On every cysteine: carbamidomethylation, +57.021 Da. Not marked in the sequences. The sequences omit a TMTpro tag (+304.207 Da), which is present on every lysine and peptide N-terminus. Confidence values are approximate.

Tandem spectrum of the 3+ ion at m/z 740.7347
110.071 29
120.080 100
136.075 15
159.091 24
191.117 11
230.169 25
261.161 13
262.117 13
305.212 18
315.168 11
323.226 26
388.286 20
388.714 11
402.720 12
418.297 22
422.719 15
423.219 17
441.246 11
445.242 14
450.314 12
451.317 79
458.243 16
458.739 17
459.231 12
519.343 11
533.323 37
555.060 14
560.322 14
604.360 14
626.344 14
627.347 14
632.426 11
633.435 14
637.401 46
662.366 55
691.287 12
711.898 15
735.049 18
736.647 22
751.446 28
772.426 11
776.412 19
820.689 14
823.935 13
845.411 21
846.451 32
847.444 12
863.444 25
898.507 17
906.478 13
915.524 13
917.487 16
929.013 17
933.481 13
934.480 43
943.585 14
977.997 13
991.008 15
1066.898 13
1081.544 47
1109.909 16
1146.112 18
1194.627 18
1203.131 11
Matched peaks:
451.317  y1 +K
637.401  y2 +W
751.446  y3 +N
898.507  y4 +F
418.297  b1 +L
533.323  b2 +D
662.366  b3 +E
776.412  b4 +N
863.444  b5 +S
934.480  b6 +A
1081.544  b7 +F
1194.627  b8 +L
441.246  y4-NH3²⁺
906.478  a6
735.049  prec-NH3³⁺
261.161  internal-FL
262.117  internal-FN
120.080  immonium F
159.091  immonium W
305.212  tag ion
Leading candidate: LDENSAFLQFNWK
Certainty: 0.99
PTMs: only the fixed ones
Monoisotopic mass: 2219.1872 Da
Mass error: -2.2 ppm
Bond coverage: 12 of 12
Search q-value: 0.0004
Taxon: Homo sapiens
Order taken from the database: none

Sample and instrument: The sample under study is from Homo sapiens. The proteins had been digested by trypsin. Instrument: Orbitrap Astral (fragmentation by HCD).